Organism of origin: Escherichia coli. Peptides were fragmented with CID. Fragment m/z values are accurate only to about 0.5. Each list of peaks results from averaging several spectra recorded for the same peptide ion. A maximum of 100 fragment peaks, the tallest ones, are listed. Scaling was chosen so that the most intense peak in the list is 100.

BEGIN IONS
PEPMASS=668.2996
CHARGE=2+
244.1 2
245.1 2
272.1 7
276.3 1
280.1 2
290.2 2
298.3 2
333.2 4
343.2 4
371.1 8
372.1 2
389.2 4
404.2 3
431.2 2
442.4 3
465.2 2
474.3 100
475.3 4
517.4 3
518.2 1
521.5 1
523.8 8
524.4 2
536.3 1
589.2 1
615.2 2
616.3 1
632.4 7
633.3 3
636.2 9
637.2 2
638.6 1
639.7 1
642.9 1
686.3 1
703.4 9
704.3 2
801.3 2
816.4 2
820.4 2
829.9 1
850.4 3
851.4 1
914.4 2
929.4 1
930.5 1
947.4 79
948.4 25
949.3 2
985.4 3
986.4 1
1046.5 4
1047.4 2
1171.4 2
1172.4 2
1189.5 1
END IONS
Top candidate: EC(cam)VPM(ox)ADLAGEK
Confidence: 0.99
Other possibilities: none
Modified residues: carbamidomethylation on C2 and oxidation on M5 | Chemical formula: C54H90N14O21S2 | Theoretical neutral mass: 1334.5846 Da | Matched intensity: 84% | Cleavages seen: 8 of 11 | Source protein: DNA-binding transcriptional dual regulator OxyR (oxyR, P0ACQ4) | Organism: Escherichia coli
Interpreted peaks:
* 272.1 = b2-H2O
* 290.2 = b2
* 333.2 = y3
* 343.2 = y7-H2O++
* 371.1 = b3-H2O
* 372.1 = b3-H2O isotope
* 389.2 = b3
* 404.2 = y4
* 465.2 = y9-H2O++
* 474.3 = y9++
* 517.4 = y5
* 523.8 = y10++
* 632.4 = y6
* 633.3 = b5
* 703.4 = y7
* 704.3 = b6
* 801.3 = b7-H2O
* 850.4 = y8
* 851.4 = y8 isotope
* 947.4 = y9
* 948.4 = y9 isotope
* 985.4 = b9-H2O
* 986.4 = b9-H2O isotope
* 1046.5 = y10
* 1047.4 = y10 isotope
* 1171.4 = b11-H2O